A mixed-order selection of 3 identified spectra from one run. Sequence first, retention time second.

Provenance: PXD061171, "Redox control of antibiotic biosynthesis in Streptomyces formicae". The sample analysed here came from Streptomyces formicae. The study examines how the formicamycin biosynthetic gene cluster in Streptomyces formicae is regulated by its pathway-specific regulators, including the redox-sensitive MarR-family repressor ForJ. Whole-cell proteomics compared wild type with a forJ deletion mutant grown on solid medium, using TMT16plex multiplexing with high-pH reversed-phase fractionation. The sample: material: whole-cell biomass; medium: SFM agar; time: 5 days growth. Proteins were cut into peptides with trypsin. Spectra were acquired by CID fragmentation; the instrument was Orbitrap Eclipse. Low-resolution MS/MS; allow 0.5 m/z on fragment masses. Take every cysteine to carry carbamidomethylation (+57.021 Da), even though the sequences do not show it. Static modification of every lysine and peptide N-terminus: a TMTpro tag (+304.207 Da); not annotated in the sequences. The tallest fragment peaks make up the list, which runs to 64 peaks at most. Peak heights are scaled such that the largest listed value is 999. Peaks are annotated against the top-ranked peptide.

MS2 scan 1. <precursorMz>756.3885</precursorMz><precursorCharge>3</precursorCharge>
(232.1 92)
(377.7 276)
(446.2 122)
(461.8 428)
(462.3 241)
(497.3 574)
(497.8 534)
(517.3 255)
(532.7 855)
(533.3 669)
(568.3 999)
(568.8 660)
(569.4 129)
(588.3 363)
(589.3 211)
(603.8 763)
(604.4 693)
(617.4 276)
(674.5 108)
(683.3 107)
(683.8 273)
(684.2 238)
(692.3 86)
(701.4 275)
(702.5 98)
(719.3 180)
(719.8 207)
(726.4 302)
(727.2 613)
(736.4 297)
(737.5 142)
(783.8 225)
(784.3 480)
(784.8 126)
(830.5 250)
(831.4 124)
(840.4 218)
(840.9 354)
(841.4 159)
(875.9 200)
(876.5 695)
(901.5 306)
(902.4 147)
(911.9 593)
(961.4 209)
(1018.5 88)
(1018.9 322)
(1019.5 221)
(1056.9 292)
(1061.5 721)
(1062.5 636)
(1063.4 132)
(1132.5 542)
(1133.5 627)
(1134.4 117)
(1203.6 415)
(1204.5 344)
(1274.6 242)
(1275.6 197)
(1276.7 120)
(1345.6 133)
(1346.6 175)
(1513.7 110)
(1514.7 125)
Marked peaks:
* 232.1 = y2
* 446.2 = y4
* 517.3 = y5
* 588.3 = y6
* 701.4 = y7
* 830.5 = y8
* 901.5 = y9
* 1061.5 = y10
* 1132.5 = y11
* 1203.6 = y12
* 1274.6 = y13
* 1345.6 = y14
* 1513.7 = y16
* 617.4 = b4
* 377.7 = b5^2+
* 461.8 = b7^2+
* 497.3 = b8^2+
* 532.7 = b9^2+
* 568.3 = b10^2+
* 603.8 = b11^2+
* 683.8 = b12^2+
* 719.8 = b13^2+
* 784.3 = b14^2+
* 840.9 = b15^2+
* 875.9 = b16^2+
* 911.9 = b17^2+
* 961.4 = b18^2+
* 1018.9 = b19^2+
* 736.4 = b5-H2O
* 702.5 = y7 13C
* 737.5 = b5-H2O 13C
* 831.4 = y8 13C
* 902.4 = y9 13C
* 1204.5 = y12 13C
* 1275.6 = y13 13C
* 1514.7 = y16 13C
First choice: PAGSHPAAAAACAELAAVDGR (99%)
Recorded at 62.1 min

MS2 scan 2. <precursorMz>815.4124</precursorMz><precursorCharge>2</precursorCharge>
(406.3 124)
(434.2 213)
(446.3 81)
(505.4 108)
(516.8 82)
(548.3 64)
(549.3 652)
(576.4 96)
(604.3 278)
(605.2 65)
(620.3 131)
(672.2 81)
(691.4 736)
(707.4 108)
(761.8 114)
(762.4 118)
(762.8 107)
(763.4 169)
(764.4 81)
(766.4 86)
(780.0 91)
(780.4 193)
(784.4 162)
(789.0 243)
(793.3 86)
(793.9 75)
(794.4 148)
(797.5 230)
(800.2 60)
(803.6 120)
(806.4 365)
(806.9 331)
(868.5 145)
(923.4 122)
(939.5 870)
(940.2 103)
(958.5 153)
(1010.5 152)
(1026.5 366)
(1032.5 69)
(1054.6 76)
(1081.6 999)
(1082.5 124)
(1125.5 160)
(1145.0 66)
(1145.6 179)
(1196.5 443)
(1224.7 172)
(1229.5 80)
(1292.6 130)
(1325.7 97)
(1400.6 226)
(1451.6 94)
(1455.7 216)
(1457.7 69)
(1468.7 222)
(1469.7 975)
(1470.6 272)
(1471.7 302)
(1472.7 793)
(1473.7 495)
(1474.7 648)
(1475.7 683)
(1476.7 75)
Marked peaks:
* 923.4 = y8
* 1010.5 = y9
* 1081.6 = y10
* 1196.5 = y11
* 434.2 = b1
* 549.3 = b2
* 620.3 = b3
* 707.4 = b4
* 1032.5 = b8
* 1145.6 = b9
* 1292.6 = b10
* 1455.7 = b11
* 406.3 = a1
* 806.4 = precursor-H2O^2+
* 1082.5 = y10 13C
First choice: EDASGPNGLFYR (99%)
Recorded at 64.5 min

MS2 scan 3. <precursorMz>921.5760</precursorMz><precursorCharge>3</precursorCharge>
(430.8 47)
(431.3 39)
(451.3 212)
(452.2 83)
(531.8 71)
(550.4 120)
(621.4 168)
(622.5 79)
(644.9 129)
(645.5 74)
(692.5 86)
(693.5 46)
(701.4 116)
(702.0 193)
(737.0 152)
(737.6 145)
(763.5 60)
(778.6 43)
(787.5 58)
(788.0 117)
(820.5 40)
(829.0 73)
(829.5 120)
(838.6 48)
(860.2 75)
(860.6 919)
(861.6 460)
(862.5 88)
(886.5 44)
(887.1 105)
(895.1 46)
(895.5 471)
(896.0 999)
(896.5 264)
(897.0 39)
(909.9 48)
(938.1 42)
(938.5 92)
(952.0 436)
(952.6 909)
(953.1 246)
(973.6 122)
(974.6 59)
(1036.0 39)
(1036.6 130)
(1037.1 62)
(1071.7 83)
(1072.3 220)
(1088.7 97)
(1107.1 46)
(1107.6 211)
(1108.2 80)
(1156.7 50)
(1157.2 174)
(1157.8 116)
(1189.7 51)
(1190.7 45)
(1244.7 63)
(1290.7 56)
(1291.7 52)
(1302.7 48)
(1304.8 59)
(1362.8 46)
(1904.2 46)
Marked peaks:
* 451.3 = y1
* 550.4 = y2
* 621.4 = y3
* 692.5 = y4
* 763.5 = y5
* 860.6 = y6
* 430.8 = y6^2+
* 973.6 = y7
* 1088.7 = y8
* 1189.7 = y9
* 1290.7 = y10
* 531.8 = b4^2+
* 644.9 = b6^2+
* 701.4 = b7^2+
* 737.0 = b8^2+
* 788.0 = b9^2+
* 896.0 = b11^2+
* 952.6 = b12^2+
* 1036.6 = b14^2+
* 1107.6 = b16^2+
* 1156.7 = b17^2+
* 1157.8 = b5-H2O
* 778.6 = b9-H2O^2+
* 829.0 = b10-H2O^2+
* 886.5 = b11-H2O^2+
* 1071.7 = b15^2+ or y8-NH3
* 452.2 = y1 13C
* 622.5 = y3 13C
* 693.5 = y4 13C
* 861.6 = y6 13C
* 974.6 = y7 13C
* 1190.7 = y9 13C
* 1291.7 = y10 13C
First choice: LKPDLIIATTDLPAAAVK (99%)
Recorded at 91.6 min